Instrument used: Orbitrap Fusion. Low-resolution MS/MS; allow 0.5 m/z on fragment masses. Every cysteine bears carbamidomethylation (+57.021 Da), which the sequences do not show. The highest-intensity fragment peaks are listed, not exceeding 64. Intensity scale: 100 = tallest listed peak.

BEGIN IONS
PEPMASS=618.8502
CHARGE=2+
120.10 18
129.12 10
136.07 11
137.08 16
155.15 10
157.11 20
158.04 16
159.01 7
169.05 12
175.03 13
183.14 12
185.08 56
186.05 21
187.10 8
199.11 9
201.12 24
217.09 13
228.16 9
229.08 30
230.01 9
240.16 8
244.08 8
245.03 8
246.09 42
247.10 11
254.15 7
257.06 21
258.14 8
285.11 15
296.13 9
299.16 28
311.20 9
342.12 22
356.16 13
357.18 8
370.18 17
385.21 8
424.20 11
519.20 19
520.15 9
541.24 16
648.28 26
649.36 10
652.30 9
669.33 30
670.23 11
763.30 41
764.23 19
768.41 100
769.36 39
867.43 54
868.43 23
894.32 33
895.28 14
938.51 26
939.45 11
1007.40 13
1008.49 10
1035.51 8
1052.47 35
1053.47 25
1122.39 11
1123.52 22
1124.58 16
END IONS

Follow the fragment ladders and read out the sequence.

The neutral mass of the precursor (m/z 618.8502, 2+) is 1235.686 Da.

y ions: C-terminus first, starting mass water plus a proton (19.018):
y 541.24: +522.22 = a gap that this step does not resolve
y 669.33: +128.09 = K/Q
y 768.41: +99.08 = V
y 867.43: +99.02 = V
y 938.51: +71.08 = A
y 1052.47: +113.96 = N
y 1123.52: +71.05 = A
Final y -> MH+: 113.17 = L/I

b series, read from the N-terminus, beginning at a proton (1.007):
b 299.16: +298.15 = a gap that this step does not resolve
b 370.18: +71.02 = A

Reading, N- to C-terminus: LANAVV(K/Q)[gap 522.22] (unresolved stretches are given as masses). L is written for L/I.

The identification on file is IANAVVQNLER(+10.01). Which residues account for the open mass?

Gap 522.22 -> NLER(+10.01) (522.279)
Peptide mass: 1235.686 Da (calculated).

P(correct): 99%
Annotated peaks:
| m/z | ion |
|---|---|
| 157.11 | a2 |
| 185.08 | y1 or b2 |
| 296.13 | y2-H2O |
| 299.16 | b3 |
| 342.12 | a4 |
| 370.18 | b4 |
| 385.21 | y6++ |
| 541.24 | y4 |
| 652.30 | y5-NH3 |
| 669.33 | y5 |
| 670.23 | y5 iso1 |
| 768.41 | y6 |
| 769.36 | y6 iso1 |
| 867.43 | y7 |
| 868.43 | y7 iso1 |
| 938.51 | y8 |
| 939.45 | y8 iso1 |
| 1035.51 | b10-NH3 or y9-NH3 |
| 1052.47 | y9 |
| 1053.47 | y9 iso1 |
| 1123.52 | y10 |
| 1124.58 | y10 iso1 |